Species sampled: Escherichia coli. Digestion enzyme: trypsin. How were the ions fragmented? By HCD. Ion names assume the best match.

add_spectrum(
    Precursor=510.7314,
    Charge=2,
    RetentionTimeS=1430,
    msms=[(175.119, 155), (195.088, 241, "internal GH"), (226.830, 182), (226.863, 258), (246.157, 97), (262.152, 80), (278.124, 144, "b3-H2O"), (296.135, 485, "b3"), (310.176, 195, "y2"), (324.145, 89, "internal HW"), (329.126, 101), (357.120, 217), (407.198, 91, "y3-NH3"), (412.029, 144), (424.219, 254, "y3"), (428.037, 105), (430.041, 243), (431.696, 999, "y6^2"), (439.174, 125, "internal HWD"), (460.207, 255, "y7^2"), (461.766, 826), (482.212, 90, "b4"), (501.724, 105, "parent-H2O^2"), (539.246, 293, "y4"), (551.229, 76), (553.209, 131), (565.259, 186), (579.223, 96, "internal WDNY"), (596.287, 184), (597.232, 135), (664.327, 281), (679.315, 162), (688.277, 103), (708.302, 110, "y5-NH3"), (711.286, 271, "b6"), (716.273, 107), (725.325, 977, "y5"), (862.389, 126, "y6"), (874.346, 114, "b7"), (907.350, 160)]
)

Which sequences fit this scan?
TGHWDNYK
Estimated probability: 99%
Alternative assignments: none

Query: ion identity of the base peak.
m/z 431.696 is assigned as y6^2, that is, the last 6 residues (HWDNYK), charge 2+.

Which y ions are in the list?
y2, y3, y4, y5, y6 and y7.

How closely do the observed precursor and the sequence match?
The deviation from the calculated m/z of 510.7303 is +2.1 ppm.